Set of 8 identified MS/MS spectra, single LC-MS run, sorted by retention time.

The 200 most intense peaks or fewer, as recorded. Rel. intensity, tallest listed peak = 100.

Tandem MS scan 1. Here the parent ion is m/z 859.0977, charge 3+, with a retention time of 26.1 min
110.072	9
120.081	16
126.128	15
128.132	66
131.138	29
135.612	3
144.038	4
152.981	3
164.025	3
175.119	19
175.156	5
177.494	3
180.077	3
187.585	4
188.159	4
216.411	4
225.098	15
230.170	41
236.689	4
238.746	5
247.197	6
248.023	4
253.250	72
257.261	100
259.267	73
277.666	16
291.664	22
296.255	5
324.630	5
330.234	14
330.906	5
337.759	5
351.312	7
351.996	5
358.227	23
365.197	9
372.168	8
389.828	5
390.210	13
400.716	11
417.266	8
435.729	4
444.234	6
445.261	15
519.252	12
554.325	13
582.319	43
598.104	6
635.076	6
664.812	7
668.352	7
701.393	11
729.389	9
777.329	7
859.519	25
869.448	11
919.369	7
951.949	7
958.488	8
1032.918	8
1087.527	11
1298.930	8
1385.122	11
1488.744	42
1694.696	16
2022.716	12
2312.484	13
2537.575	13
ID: (+229.16)-QSHFASAEPEQK(+229.16)EEESQR, firm
PTMs: a TMT 6/10/11-plex tag on the N-terminus and a TMT 6/10/11-plex tag on K12 | Monoisotopic mass: 2574.2716 Da | Backbone bonds with an ion: 12 of 17 | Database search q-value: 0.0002
Explained peaks: 110.072 [immonium H], 120.081 [immonium F], 126.128 [tag reporter], 128.132 [tag reporter], 131.138 [tag reporter], 175.119 [y1], 230.170 [whole tag], 291.664 [b3++], 330.234 [a1], 358.227 [b1], 365.197 [b4++], 372.168 [SHF internal], 390.210 [y3], 400.716 [b5++], 417.266 [a2], 444.234 [b6++], 445.261 [b2], 519.252 [y4], 554.325 [a3], 582.319 [b3], 701.393 [a4], 729.389 [b4], 777.329 [y6], 869.448 [b6-H2O], 958.488 [b7], 1087.527 [b8], 1488.744 [y10]

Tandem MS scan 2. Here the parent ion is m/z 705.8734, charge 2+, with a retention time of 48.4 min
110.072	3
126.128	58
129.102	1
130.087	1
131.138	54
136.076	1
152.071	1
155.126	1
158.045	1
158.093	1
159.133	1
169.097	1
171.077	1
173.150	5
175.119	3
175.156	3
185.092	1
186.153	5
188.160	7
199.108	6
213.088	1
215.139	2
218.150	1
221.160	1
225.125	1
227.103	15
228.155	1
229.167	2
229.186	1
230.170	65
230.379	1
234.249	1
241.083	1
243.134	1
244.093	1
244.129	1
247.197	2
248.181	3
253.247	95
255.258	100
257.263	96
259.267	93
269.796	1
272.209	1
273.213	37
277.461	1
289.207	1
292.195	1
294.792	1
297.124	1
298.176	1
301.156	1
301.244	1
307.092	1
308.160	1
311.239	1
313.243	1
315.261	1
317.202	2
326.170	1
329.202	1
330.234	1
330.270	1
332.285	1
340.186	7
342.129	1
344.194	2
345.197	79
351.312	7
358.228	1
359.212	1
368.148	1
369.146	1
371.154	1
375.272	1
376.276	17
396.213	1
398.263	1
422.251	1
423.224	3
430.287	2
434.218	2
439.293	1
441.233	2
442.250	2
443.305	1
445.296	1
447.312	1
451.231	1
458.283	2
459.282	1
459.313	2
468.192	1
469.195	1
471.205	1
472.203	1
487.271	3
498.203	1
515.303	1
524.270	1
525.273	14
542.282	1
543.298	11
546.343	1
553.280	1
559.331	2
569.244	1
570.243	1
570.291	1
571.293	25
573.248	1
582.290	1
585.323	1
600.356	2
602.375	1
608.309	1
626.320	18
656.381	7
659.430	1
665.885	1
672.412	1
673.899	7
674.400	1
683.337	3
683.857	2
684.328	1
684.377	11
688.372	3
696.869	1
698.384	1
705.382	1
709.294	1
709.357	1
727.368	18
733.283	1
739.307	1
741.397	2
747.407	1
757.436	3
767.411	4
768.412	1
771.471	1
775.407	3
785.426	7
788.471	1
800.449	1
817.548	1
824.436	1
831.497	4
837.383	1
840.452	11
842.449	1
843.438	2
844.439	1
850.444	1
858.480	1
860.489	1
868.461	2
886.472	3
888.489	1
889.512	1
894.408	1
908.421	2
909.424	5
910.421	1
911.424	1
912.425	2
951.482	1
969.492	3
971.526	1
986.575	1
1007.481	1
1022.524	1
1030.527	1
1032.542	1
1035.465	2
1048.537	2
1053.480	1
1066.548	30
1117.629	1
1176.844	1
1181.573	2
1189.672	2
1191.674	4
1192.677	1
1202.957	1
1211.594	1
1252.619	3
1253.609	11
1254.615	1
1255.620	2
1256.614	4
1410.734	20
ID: [+229.1629]-DPELTTC[+45.9877]K[+229.1629], good
Protein: p54 protein (p54, O49927) | Position in protein: 32-39
Explained peaks: 126.128 [tag reporter], 131.138 [tag reporter], 230.170 [whole tag], 317.202 [a1], 340.186 [PEL internal], 345.197 [b1], 376.276 [y1], 441.233 [PELT internal], 442.250 [b2], 525.273 [y2], 542.282 [PELTT internal], 543.298 [a3], 553.280 [b3-H2O], 571.293 [b3], 608.309 [y3-H2O], 626.320 [y3], 656.381 [a4], 684.377 [b4], 696.869 [prec-H2O++], 709.357 [y4-H2O], 727.368 [y4], 767.411 [b5-H2O], 768.412 [b5-H2O isotope], 785.426 [b5], 840.452 [y5], 858.480 [a6], 868.461 [b6-H2O], 886.472 [b6], 951.482 [y6-H2O], 969.492 [y6], 1007.481 [a7], 1035.465 [b7], 1048.537 [y7-H2O], 1066.548 [y7], 1410.734 [prec]
Probably mixed in: (+229.16)-DLTESLM(+15.99)K(+229.16) [z=2] - 458.283 [b2], 559.331 [b3], 688.372 [b4], 775.407 [b5], 888.489 [b6]

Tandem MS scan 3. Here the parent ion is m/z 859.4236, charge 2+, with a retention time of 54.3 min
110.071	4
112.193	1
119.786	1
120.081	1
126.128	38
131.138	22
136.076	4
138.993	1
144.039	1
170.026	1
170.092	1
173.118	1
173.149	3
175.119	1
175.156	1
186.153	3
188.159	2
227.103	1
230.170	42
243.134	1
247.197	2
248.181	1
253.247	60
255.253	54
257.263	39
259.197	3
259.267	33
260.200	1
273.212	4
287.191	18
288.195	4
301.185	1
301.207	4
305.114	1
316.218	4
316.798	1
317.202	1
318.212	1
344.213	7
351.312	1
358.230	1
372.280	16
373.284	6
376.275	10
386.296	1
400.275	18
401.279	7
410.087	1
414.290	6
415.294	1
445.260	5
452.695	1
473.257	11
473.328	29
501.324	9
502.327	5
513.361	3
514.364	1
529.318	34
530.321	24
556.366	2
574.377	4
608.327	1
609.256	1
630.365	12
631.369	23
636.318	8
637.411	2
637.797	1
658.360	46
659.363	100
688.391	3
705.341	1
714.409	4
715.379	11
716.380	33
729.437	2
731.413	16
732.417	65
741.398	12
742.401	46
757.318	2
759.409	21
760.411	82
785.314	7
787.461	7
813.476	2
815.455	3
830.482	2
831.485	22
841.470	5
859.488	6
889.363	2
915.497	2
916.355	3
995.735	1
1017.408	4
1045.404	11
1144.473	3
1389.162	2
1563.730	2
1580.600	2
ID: [+229.1629]-NEYC[+45.9877]MEVTPK[+229.1629], good
Explained peaks: 126.128 [tag reporter], 131.138 [tag reporter], 136.076 [immonium Y], 230.170 [whole tag], 316.218 [a1], 344.213 [b1], 376.275 [y1], 445.260 [a2], 473.257 [b2], 473.328 [y2], 556.366 [y3-H2O], 574.377 [y3], 608.327 [a3], 636.318 [b3], 757.318 [a4], 785.314 [b4], 916.355 [b5], 1017.408 [a6], 1045.404 [b6], 1144.473 [b7]

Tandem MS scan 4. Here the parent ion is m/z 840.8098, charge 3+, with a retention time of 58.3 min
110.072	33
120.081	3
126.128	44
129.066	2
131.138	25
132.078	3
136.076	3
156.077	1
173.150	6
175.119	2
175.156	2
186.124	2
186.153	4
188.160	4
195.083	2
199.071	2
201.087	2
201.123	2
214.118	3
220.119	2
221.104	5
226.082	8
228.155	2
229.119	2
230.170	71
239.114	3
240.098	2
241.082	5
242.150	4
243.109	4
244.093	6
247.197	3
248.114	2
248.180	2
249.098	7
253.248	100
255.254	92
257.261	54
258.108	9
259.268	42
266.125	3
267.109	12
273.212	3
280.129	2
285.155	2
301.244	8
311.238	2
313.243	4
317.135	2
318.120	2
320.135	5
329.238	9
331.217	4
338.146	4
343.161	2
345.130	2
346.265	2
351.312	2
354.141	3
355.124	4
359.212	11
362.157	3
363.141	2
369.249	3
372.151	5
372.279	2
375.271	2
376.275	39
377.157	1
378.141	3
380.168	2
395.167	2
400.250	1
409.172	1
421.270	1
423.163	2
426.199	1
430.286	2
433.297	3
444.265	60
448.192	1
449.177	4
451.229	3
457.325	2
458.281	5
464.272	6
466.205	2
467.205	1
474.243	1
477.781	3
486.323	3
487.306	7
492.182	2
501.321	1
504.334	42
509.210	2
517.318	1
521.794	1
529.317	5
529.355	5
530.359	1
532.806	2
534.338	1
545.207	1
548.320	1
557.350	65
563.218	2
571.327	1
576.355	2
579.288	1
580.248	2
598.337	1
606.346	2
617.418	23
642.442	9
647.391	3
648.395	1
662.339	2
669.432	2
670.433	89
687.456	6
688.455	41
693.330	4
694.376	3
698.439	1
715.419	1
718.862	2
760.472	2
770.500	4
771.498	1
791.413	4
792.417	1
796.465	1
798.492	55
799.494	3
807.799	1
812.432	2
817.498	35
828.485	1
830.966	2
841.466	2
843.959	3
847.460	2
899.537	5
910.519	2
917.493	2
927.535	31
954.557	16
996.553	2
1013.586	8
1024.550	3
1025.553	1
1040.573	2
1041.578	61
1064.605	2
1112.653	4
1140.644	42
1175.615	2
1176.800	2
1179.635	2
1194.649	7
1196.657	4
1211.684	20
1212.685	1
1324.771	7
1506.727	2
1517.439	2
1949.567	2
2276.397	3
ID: (+229.16)-VDLIQENVAINQHEAIQK(+229.16), firm
PTMs: a TMT 6/10/11-plex tag on the N-terminus and a TMT 6/10/11-plex tag on K18 | Monoisotopic mass: 2519.4113 Da | Backbone bonds with an ion: 16 of 17 | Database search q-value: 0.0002
Explained peaks: 110.072 [immonium H], 126.128 [tag reporter], 131.138 [tag reporter], 186.124 [NV-CO internal], 201.087 [EA internal], 201.123 [DL-CO internal], 214.118 [NV internal], 226.082 [EN-H2O internal], 229.119 [DL internal], 230.170 [whole tag], 239.114 [HE-CO internal], 240.098 [QE-H2O internal], 242.150 [IQ internal], 243.109 [NQ internal], 244.093 [EN internal], 249.098 [HE-H2O internal], 258.108 [QE internal], 266.125 [QH internal], 267.109 [HE internal], 285.155 [NVA internal], 301.244 [a1], 320.135 [HEA-H2O internal], 329.238 [b1], 338.146 [HEA internal], 343.161 [ENV internal], 354.141 [QEN-H2O internal], 372.151 [QEN internal], 376.275 [y1], 377.157 [QHE-H2O internal], 380.168 [NQH internal], 395.167 [QHE internal], 400.250 [y5-H2O++], 444.265 [b2], 451.229 [HEAI internal], 466.205 [QHEA internal], 467.205 [QHEA internal isotope], 477.781 [y6++], 486.323 [y2-H2O], 487.306 [y2-NH3], 504.334 [y2], 509.210 [NQHE internal], 529.355 [a3], 530.359 [a3 isotope], 532.806 [y7-H2O++], 557.350 [b3], 617.418 [y3], 642.442 [a4], 670.433 [b4], 688.455 [y4], 770.500 [a5], 771.498 [a5 isotope], 798.492 [b5], 799.494 [b5 isotope], 817.498 [y5], 843.959 [b13-NH3++], 899.537 [a6], 917.493 [y14-NH3++], 927.535 [b6], 954.557 [y6], 1013.586 [a7], 1024.550 [b7-NH3], 1025.553 [b7-NH3 isotope], 1041.578 [b7], 1064.605 [y7-H2O], 1112.653 [a8], 1140.644 [b8], 1179.635 [y8-NH3], 1194.649 [b9-NH3], 1196.657 [y8], 1211.684 [b9], 1212.685 [b9 isotope], 1324.771 [b10]

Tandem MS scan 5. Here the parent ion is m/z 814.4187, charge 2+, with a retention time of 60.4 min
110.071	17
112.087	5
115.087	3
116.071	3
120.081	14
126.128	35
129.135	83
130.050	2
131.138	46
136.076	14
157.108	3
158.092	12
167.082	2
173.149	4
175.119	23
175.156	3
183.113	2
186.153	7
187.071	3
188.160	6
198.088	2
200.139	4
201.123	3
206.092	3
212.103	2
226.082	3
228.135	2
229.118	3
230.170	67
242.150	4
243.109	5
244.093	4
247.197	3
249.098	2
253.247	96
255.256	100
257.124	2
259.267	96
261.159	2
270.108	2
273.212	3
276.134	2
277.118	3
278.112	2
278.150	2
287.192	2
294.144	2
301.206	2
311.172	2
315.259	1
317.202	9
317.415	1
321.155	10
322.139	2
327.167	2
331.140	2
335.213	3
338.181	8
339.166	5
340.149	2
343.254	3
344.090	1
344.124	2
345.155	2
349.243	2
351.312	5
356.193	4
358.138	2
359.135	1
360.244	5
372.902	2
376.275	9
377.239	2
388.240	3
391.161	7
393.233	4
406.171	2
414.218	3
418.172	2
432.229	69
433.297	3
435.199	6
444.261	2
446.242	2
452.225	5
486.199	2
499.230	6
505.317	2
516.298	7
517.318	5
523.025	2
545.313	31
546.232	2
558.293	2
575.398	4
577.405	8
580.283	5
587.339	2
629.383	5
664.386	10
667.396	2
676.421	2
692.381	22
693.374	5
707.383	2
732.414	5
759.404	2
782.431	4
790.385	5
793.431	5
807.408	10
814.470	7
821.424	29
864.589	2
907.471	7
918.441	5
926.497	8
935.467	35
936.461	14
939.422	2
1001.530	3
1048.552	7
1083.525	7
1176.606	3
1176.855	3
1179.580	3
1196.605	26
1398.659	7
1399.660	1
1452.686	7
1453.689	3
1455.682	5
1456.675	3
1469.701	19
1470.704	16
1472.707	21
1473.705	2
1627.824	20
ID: (+229.16)-SDLFENLQNYR, firm
PTMs: a TMT 6/10/11-plex tag on the N-terminus | Monoisotopic mass: 1626.8205 Da | Backbone bonds with an ion: 10 of 10 | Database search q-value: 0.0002
Explained peaks: 112.087 [immonium R-NH3], 120.081 [immonium F], 126.128 [tag reporter], 129.135 [tag reporter], 131.138 [tag reporter], 136.076 [immonium Y], 157.108 [y1-H2O], 158.092 [y1-NH3], 175.119 [y1], 230.170 [whole tag], 317.202 [b1], 321.155 [y2-NH3], 338.181 [y2], 356.193 [NLQ internal], 391.161 [FEN internal], 406.171 [QNY internal], 414.218 [b2-H2O], 432.229 [b2], 435.199 [y3-NH3], 452.225 [y3], 517.318 [a3], 545.313 [b3], 580.283 [y4], 664.386 [a4], 692.381 [b4], 693.374 [y5], 790.385 [y6-NH3], 793.431 [a5], 807.408 [y6], 821.424 [b5], 907.471 [a6], 918.441 [b6-NH3], 935.467 [b6], 1048.552 [b7], 1083.525 [y8], 1176.606 [b8], 1179.580 [y9-NH3], 1196.605 [y9], 1627.824 [prec]

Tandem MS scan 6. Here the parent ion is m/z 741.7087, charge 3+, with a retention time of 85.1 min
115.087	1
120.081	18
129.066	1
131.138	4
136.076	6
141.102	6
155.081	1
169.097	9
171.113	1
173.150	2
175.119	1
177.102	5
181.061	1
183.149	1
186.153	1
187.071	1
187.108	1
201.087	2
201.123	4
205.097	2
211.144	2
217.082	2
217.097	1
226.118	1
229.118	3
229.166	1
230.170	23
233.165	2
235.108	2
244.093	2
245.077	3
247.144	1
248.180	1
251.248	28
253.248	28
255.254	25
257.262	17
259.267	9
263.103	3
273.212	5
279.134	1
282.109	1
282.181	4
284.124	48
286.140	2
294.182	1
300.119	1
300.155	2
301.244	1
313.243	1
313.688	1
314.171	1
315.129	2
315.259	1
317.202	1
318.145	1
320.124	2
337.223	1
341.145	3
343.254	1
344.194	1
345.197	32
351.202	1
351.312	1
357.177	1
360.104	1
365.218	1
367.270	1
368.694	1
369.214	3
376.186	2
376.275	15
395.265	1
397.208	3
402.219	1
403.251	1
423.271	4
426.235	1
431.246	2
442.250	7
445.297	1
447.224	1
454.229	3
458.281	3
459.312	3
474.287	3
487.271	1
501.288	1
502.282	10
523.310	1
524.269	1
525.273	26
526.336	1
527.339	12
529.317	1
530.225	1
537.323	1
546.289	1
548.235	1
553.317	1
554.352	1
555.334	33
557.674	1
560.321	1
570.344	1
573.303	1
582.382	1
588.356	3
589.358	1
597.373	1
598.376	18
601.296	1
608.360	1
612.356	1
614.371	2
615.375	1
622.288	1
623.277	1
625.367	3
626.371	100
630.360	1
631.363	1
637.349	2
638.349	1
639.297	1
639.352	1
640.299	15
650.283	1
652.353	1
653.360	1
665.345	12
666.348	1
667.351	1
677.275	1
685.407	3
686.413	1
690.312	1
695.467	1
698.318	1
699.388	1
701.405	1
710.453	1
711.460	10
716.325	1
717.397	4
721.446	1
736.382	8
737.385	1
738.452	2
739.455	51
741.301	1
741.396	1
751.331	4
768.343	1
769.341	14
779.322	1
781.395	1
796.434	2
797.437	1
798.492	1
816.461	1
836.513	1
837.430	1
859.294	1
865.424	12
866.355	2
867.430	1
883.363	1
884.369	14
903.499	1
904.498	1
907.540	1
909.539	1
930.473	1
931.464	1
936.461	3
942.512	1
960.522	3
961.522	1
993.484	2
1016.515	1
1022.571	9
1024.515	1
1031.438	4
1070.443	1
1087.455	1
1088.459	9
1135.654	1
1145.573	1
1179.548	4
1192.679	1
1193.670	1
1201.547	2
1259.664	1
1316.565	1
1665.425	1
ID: [+229.1629]-DPLAIPADLGFDEDC[+45.9877]K[+229.1629], good
Protein: NADPH-dependent aldehyde reductase 1 (KIW84_030484, A0A9D4XPH4) | Position in protein: 99-114
Explained peaks: 120.081 [immonium F], 131.138 [tag reporter], 141.102 [PA-CO internal], 169.097 [PA internal], 171.113 [LG internal], 177.102 [GF-CO internal], 183.149 [PL-CO internal], 187.071 [AD internal], 201.123 [DL-CO internal], 205.097 [GF internal], 211.144 [PL internal], 217.082 [DE-CO internal], 229.118 [DL internal], 230.170 [whole tag], 235.108 [FD-CO internal], 245.077 [DE internal], 263.103 [FD internal], 282.181 [PLA internal], 284.124 [PAD internal], 286.140 [DLG internal], 300.155 [ADL internal], 317.202 [a1], 320.124 [GFD internal], 345.197 [b1], 357.177 [ADLG internal], 360.104 [DED internal], 376.275 [y1], 395.265 [PLAI internal], 397.208 [IPAD internal], 442.250 [b2], 454.229 [PADLG internal], 525.273 [y2], 527.339 [a3], 537.323 [b3-H2O], 555.334 [b3], 598.376 [a4], 601.296 [PADLGF internal], 608.360 [b4-H2O], 622.288 [y3-H2O], 623.277 [y3-NH3], 626.371 [b4], 640.299 [y3], 711.460 [a5], 721.446 [b5-H2O], 739.455 [b5], 751.331 [y4-H2O], 769.341 [y4], 836.513 [b6], 866.355 [y5-H2O], 884.369 [y5], 907.540 [b7], 1022.571 [b8], 1031.438 [y6], 1070.443 [y7-H2O], 1088.459 [y7], 1135.654 [b9], 1192.679 [b10], 1201.547 [y8], 1316.565 [y9]
Probably mixed in: (+229.16)-SNAYAEAGADVVFIDALGSVEEM(+15.99)K(+229.16) [z=4] - 431.246 [b2], 502.282 [b3], 523.310 [y2], 652.353 [y3], 665.345 [b4], 736.382 [b5], 781.395 [y4], 865.424 [b6], 936.461 [b7], 993.484 [b8], 1024.515 [y7], 1179.548 [b10]

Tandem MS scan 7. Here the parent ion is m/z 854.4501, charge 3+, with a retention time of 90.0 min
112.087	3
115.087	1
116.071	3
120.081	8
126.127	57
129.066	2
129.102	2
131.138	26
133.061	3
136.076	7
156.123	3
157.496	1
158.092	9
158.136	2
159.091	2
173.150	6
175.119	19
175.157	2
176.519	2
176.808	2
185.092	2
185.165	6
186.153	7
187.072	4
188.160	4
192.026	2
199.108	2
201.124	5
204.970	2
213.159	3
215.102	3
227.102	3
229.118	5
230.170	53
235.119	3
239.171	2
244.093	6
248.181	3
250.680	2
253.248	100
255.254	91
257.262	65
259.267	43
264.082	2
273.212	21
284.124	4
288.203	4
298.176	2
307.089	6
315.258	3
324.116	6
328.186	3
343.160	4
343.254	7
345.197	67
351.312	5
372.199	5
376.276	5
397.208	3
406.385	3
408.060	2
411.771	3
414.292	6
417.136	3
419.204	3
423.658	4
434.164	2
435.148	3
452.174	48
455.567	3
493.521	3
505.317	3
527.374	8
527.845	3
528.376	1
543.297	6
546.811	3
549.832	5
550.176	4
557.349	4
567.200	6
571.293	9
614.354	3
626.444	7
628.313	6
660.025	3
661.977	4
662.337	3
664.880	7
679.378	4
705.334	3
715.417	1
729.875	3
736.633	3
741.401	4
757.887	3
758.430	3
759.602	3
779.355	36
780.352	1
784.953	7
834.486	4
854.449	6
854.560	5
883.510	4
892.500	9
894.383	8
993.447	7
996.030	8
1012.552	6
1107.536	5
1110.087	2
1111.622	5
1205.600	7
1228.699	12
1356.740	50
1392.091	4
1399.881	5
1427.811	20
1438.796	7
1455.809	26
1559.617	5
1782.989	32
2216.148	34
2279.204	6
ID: [+229.1629]-DPEGLK[+229.1629]EEVIVDLVDQC[+45.9877]R, good
Protein: Uncharacterized protein (KIW84_052546, A0A9D4WMY0) | Position in protein: 208-225
Explained peaks: 112.087 [immonium R-NH3], 126.127 [tag reporter], 131.138 [tag reporter], 158.092 [y1-NH3], 175.119 [y1], 230.170 [whole tag], 284.124 [PEG internal], 307.089 [y2-NH3], 324.116 [y2], 328.186 [IVD internal], 343.160 [VDQ internal], 345.197 [b1], 397.208 [PEGL internal], 434.164 [y3-H2O], 435.148 [y3-NH3], 452.174 [y3], 543.297 [a3], 549.832 [b6++], 550.176 [y4-NH3], 567.200 [y4], 571.293 [b3], 614.354 [b7++], 628.313 [b4], 715.417 [K[+229.1629]EEV internal], 741.401 [b5], 779.355 [y6], 780.352 [y6 isotope], 784.953 [b10++], 834.486 [b11++], 854.449 [prec+++], 883.510 [PEGLK[+229.1629]E internal], 894.383 [y7], 993.447 [y8], 996.030 [y15++], 1205.600 [y10], 1356.740 [b8], 1427.811 [a9], 1455.809 [b9], 1782.989 [b12]

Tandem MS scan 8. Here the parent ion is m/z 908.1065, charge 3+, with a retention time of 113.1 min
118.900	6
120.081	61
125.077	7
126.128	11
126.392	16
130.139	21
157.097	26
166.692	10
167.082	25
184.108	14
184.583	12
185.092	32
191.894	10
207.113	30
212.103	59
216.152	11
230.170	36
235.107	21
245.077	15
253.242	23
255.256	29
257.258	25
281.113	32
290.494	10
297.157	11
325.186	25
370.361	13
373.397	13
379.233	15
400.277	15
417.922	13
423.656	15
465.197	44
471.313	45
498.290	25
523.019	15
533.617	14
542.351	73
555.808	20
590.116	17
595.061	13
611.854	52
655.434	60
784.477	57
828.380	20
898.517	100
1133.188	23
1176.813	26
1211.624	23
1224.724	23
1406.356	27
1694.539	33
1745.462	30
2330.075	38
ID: [+229.1629]-VAAALENPNLVEMVDEC[+45.9877]LAPSFD, good
Protein: Protein ae7 (KIW84_024061, A0A9D5BCH1) | Position in protein: 137-159
Explained peaks: 120.081 [immonium F], 126.128 [tag reporter], 130.139 [tag reporter], 230.170 [whole tag], 281.113 [y2], 325.186 [PNL internal], 400.277 [b2], 465.197 [y4], 471.313 [b3], 542.351 [b4], 655.434 [b5], 784.477 [b6], 898.517 [b7]

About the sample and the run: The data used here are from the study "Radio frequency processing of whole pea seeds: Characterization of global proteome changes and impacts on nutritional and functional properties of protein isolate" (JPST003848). organism=Lathyrus oleraceus subsp. oleraceus. Experimental condition: material: seed protein isolate. The proteins had been digested by trypsin. Source instrument: Q Exactive.